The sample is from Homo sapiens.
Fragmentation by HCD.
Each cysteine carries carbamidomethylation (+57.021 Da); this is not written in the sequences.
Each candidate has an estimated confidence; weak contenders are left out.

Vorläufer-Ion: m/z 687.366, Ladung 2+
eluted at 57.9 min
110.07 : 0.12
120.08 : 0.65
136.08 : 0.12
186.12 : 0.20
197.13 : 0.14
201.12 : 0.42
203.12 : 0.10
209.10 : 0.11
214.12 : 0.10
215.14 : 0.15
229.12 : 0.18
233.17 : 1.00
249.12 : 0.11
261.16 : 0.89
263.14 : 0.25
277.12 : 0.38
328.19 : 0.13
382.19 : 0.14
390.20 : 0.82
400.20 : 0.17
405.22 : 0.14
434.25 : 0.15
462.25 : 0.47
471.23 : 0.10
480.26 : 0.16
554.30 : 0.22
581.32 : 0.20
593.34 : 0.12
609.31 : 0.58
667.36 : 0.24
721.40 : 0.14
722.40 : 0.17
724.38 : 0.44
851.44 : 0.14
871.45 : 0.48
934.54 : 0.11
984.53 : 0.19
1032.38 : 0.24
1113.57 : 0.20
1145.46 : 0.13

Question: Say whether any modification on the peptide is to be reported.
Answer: No modification to report.

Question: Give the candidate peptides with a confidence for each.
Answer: IFEIFGPVAHPF (prob. 0.99)

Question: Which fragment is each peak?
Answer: imm. H 110.07, imm. F 120.08, int(PV) 197.13, int(AH) 209.10, a2 233.17, int(FE-CO) 249.12, b2 261.16, y2 263.14, int(FE) 277.12, y3-H2O 382.19, b3 390.20, y3 400.20, int(PVAH) 405.22, y4 471.23, y6 667.36, y7 724.38, y8 871.45, y9 984.53, y10 1113.57

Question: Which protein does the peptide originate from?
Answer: H/ACA ribonucleoprotein complex non-core subunit NAF1 (NAF1, Q96HR8), residues 240 to 251.

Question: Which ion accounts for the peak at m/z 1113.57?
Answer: The peak at m/z 1113.57 is y10: the last 10 residues (EIFGPVAHPF), charge 1+.

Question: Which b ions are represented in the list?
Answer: b2 and b3.

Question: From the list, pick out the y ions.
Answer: y2, y3, y4, y6, y7, y8, y9 and y10.